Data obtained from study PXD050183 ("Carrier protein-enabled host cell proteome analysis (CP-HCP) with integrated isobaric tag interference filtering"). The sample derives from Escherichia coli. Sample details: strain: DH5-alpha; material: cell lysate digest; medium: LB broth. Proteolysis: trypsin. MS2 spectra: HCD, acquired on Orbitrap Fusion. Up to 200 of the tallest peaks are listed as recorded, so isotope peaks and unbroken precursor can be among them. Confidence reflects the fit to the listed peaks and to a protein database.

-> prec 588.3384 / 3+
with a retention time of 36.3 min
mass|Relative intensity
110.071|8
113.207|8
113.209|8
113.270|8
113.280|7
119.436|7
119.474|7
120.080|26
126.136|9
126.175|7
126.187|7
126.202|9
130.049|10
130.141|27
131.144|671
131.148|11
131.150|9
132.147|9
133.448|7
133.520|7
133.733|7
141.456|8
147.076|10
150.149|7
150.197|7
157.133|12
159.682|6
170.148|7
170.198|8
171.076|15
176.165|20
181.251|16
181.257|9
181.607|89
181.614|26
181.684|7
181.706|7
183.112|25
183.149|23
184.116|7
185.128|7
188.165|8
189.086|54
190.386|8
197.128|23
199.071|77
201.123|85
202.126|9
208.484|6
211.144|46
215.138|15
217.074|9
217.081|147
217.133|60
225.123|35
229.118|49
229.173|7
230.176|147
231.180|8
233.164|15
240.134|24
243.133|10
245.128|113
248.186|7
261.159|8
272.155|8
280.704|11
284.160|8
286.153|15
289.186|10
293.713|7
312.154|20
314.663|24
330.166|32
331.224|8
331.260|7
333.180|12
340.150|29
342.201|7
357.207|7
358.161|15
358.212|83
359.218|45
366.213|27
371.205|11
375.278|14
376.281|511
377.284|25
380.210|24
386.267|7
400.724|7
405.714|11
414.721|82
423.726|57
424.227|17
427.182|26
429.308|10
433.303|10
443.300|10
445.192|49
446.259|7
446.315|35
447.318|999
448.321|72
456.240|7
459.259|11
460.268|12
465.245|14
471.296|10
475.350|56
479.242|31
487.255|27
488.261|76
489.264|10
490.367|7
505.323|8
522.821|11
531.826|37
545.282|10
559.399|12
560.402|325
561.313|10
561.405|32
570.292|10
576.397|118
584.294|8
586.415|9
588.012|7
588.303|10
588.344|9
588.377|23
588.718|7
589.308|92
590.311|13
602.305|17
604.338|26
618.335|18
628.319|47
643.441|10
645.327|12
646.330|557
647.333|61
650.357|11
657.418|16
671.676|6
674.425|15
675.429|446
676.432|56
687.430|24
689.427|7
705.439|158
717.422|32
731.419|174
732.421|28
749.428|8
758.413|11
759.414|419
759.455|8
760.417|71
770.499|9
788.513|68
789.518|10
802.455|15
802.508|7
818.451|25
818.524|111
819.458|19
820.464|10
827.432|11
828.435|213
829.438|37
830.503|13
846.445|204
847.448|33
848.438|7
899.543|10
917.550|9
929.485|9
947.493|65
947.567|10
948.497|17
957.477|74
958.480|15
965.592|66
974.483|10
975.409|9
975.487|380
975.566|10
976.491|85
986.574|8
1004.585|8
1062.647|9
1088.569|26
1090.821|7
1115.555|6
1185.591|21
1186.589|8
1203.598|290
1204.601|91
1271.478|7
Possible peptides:
1. (tmt)-EETGISELDIAK(tmt) 99%
Modified residues: a TMT 6/10/11-plex tag on the N-terminus and a TMT 6/10/11-plex tag on K12
Monoisotopic mass: 1761.9766 Da
Backbone bonds with an ion: 9 of 11
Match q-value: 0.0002
From protein: Glycine dehydrogenase (decarboxylating) (gcvP, Q8XD33)
Taxon: Escherichia coli
Neutral mass: 1761.993 Da
Order not fixed by the main ion series: E1-E2, T3-G4
Matched peaks:
y2	447.318
reporter ion	131.144
b4	646.330
y1	376.281
y4	675.429
b5	759.414
b7	975.487
y3	560.402
b9	1203.598
b6-H2O	828.435
b6	846.445
a5	731.419
internal SE	217.081
b9 M+1	1204.601
internal IS	201.123
b7 M+1	976.491
internal SE-H2O	199.071
b2	488.261
b7-H2O	957.477
y2 M+1	448.321
b5 M+1	760.417
y5	788.513
a7	947.493
b4 M+1	647.333
y4 M+1	676.432
internal SE-CO	189.086
internal LD	229.118
b4-H2O	628.319
b6-H2O M+1	829.438
b6 M+1	847.448
internal ISE	330.166
y3 M+1	561.405
internal ELD-H2O	340.150
a5 M+1	732.421
reporter ion	130.141
b8	1088.569
y1 M+1	377.284
a6	818.451
internal IS-H2O	183.112
b9-H2O	1185.591
a6 M+1	819.458
a4	618.335
a7 M+1	948.497
y4-H2O	657.418
internal ELD	358.161
b7-H2O M+1	958.480
a2	460.268
internal IA-CO	157.133
reporter ion	131.148
y3++	280.704
y5 M+1	789.518
b2 M+1	489.264
y6-H2O	899.543
a6 M+2	820.464
a3	561.313
y2-H2O	429.308
reporter ion	131.150
reporter ion	126.136
internal IS M+1	202.126
reporter ion M+1	132.147
y5-H2O	770.499
y6	917.550
a1	331.224
y7-H2O	986.574
b9-H2O M+1	1186.589
y7	1004.585
internal IS-H2O M+1	184.116
internal IA	185.128